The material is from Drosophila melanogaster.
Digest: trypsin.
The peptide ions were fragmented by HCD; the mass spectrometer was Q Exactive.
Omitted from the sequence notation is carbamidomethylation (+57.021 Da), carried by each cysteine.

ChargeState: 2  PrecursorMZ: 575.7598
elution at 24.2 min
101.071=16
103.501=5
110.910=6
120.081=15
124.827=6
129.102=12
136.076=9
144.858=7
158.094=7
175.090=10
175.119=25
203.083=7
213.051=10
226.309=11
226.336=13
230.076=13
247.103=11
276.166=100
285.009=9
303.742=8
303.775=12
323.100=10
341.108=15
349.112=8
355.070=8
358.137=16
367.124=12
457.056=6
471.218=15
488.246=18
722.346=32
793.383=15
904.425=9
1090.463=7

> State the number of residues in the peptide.
The peptide has 10 residues.

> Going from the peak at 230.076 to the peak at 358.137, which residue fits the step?
Difference 128.061, in line with glutamine (Q) (residue mass 128.059).

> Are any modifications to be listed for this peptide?
The answer is no.

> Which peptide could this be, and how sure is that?
DNQAFSPDTR (prob. 0.99)

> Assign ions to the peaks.
101.071,imm(Q)
120.081,imm(F)
158.094,y1-NH3
175.119,y1
213.051,b2-NH3
230.076,b2
276.166,y2
341.108,b3-NH3
358.137,b3
471.218,y4-NH3
488.246,y4
722.346,y6
793.383,y7

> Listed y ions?
y1, y2, y4, y6 and y7.

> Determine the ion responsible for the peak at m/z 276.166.
What appears at m/z 276.166 is y2, namely the last 2 residues (TR), charge 1+.

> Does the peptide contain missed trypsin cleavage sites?
There are none.